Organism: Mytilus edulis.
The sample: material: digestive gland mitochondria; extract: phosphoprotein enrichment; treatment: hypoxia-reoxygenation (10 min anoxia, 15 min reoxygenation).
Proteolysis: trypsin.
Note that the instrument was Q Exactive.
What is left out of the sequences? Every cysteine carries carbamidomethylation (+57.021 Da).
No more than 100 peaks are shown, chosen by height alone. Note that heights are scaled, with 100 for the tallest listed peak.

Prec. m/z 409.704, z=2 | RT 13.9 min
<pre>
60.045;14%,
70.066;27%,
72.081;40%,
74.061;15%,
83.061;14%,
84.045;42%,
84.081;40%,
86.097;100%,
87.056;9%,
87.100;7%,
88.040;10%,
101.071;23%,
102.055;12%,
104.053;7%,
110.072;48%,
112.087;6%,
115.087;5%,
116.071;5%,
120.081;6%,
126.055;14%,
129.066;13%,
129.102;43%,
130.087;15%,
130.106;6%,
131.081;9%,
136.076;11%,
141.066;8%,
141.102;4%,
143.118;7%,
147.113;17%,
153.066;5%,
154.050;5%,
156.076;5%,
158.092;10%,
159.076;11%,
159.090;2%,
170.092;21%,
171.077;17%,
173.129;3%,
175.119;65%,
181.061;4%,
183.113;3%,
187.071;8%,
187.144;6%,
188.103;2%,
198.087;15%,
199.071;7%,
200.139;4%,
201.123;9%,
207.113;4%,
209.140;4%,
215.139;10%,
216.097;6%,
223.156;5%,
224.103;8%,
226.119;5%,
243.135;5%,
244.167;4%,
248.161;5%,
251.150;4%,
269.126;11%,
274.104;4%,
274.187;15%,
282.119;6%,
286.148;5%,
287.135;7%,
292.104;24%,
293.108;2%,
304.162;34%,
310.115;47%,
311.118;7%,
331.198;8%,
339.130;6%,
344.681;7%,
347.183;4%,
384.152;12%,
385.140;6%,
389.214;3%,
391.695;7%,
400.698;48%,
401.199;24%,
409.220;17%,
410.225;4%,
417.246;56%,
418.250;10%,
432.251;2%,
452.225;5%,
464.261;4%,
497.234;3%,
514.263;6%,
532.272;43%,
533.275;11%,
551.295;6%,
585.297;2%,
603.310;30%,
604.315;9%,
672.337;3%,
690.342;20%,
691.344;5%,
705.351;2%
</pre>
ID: QSADIER
Confidence in the match: confident, 99%
Alternatives: none
PTMs: none | Theoretical neutral mass: 817.3930 Da | Matched intensity: 53% | Source protein: FNBP1 (MEDL_18823, A0A8S3R946) | Location: 232-238 | Taxon: Mytilus edulis | Order not fixed by the main ion series: none
Fragment matches: 86.097 (immonium L/I), 175.119 (y1), 417.246 (y3), 400.698 (prec-H2O++), 532.272 (y4), 84.045 (immonium E-H2O), 304.162 (y2), 603.310 (y5), 401.199 (prec-H2O++ isotope), 101.071 (a1), 690.342 (y6), 198.087 (b2-H2O), 60.045 (immonium S), 384.152 (b4-H2O), 102.055 (immonium E), 159.076 (int(SA)), 269.126 (b3-H2O), 533.275 (y4 isotope), 88.040 (immonium D), 418.250 (y3 isotope), 215.139 (int(IE-CO)), 158.092 (y1-NH3), 131.081 (int(SA-CO)), 604.315 (y5 isotope), 141.066 (int(SA-H2O)), 187.071 (int(AD)), 287.135 (b3), 199.071 (b2-NH3), 87.100 (immonium L/I isotope), 514.263 (y4-H2O), 216.097 (b2), 385.140 (b4-NH3), 112.087 (immonium R-NH3), 286.148 (y2-H2O), 243.135 (int(IE)), 691.344 (y6 isotope), 274.104 (int(SAD)), 497.234 (b5-H2O), 672.337 (y6-H2O), 585.297 (y5-H2O), 188.103 (a2)